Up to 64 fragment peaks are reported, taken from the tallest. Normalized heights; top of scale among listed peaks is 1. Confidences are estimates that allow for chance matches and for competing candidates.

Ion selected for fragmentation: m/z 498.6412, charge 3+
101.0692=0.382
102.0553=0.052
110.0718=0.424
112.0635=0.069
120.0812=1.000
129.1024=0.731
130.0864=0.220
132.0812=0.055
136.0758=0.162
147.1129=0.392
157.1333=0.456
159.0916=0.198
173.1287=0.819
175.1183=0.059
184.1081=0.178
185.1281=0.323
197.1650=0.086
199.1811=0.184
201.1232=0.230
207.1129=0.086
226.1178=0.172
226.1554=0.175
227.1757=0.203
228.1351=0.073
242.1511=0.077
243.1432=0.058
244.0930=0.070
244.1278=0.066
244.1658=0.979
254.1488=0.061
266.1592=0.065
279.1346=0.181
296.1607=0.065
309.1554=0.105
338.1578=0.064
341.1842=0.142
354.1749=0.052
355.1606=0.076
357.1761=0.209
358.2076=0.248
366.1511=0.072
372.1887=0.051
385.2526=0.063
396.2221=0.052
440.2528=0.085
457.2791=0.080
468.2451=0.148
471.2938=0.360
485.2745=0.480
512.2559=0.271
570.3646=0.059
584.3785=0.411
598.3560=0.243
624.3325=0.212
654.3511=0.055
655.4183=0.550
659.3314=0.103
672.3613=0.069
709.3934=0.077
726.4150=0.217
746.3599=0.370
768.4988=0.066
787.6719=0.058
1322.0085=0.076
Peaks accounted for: 147.1129 = y1, 244.1658 = y2, 358.2076 = y3, 471.2938 = y4, 584.3785 = y5, 655.4183 = y6, 768.4988 = y7, 243.1432 = b2, 372.1887 = b3, 485.2745 = b4, 598.3560 = b5, 726.4150 = b6, 129.1024 = y1-H2O, 130.0864 = y1-NH3, 226.1554 = y2-H2O, 341.1842 = y3-NH3, 226.1178 = b2-NH3, 354.1749 = b3-H2O, 355.1606 = b3-NH3, 468.2451 = b4-NH3, 709.3934 = b6-NH3, 457.2791 = a4, 570.3646 = a5, 357.1761 = int(NEI), 102.0553 = immonium E
Best match: KNEILQLAILNPK
Match probability: 99%
PTMs: none | Theoretical neutral mass: 1492.8977 Da | Precursor error: +2.7 ppm | Matched intensity: 46% | Cleavages seen: 11 of 12 | Protein match: FeS assembly ATPase SufC (sufC, S6A065) | Precursor neutral mass: 1492.902 Da | Residues the ladder does not order: K1-N2

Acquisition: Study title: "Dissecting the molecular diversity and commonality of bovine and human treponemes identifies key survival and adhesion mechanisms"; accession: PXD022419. Cell pellets lysed in SDS/DTT with heating and sonication, FASP digestion with trypsin, desalted; nanoLC on a 50 cm C18 column with a 90 min gradient; Q Exactive data-dependent top-10 HCD. Recorded for this sample: organism: Treponema pedis; material: cell pellet. Protease for the digest: trypsin. For these measurements the instrument was Q Exactive.